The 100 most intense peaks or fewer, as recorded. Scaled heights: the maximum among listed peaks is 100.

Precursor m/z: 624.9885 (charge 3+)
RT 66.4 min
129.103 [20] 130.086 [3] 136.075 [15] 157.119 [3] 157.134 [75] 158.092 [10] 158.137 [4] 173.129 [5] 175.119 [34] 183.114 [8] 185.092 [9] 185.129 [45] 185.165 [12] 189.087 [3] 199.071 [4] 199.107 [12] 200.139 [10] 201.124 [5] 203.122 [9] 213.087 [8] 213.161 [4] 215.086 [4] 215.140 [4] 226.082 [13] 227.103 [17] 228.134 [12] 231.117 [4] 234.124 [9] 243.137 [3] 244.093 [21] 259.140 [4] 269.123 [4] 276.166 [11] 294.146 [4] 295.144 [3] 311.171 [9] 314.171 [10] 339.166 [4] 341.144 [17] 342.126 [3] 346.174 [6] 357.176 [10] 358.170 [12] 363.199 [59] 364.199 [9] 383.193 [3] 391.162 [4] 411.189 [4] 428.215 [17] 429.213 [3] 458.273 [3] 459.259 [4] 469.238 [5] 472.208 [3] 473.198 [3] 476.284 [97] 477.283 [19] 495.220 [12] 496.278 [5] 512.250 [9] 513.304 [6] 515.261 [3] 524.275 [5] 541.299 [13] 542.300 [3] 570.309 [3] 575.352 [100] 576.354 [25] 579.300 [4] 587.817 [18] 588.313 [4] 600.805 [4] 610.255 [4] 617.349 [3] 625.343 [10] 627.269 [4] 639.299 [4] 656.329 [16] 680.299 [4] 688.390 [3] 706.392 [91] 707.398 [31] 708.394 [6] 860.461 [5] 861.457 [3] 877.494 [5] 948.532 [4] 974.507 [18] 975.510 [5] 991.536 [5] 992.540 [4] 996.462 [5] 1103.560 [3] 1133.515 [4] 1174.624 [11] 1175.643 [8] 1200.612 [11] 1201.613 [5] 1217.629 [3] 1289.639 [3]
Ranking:
1. ALENIDPENK[Carbamyl]MVLSTR - 0.90
PTMs: carbamylation on K10; Chemical formula: C78H133N23O28S; Theoretical neutral mass: 1871.9411 Da; Explained intensity: 80%; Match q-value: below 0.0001; Protein match: Arginine kinase (DPMN_045310, A0A9D4I1A3); Protein positions: 515-530; Observed mass: 1871.944 Da
Assignments: 157.134 a2, 158.092 y1-NH3, 158.137 a2 13C, 173.129 LS-CO internal, 175.119 y1, 183.114 LS-H2O internal, 185.092 DP-CO internal, 185.129 b2, 185.165 VL-CO internal, 189.087 ST internal, 199.107 PE-CO internal, 200.139 NI-CO internal, 201.124 LS internal, 203.122 MV-CO internal, 213.087 DP internal, 213.161 VL internal, 226.082 EN-H2O internal, 227.103 PE internal, 228.134 NI internal, 231.117 MV internal, 244.093 EN internal, 259.140 y2-NH3, 276.166 y2, 314.171 b3, 339.166 LEN-H2O internal, 341.144 PEN internal, 346.174 y3-NH3, 357.176 LEN internal, 363.199 y3, 364.199 y3 13C, 411.189 b4-NH3, 428.215 b4, 458.273 y4-H2O, 459.259 y4-NH3, 476.284 y4, 477.283 y4 13C, 512.250 PENK[Carbamyl] internal, 513.304 a5, 524.275 b5-NH3, 541.299 b5, 542.300 b5 13C, 575.352 y5, 576.354 y5 13C, 600.805 y10-NH3(2+), 639.299 b6-NH3, 656.329 b6, 706.392 y6, 707.398 y6 13C, 860.461 y7-NH3, 861.457 y7-NH3 13C, 877.494 y7, 974.507 y8-NH3, 975.510 y8-NH3 13C, 991.536 y8, 992.540 y8 13C, 996.462 b9, 1103.560 y9-NH3, 1200.612 y10-NH3, 1201.613 y10-NH3 13C, 1217.629 y10

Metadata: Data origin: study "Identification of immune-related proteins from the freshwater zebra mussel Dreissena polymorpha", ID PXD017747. The sample was prepared from Dreissena polymorpha. The peptides result from digestion with trypsin. Data were collected on Q Exactive HF.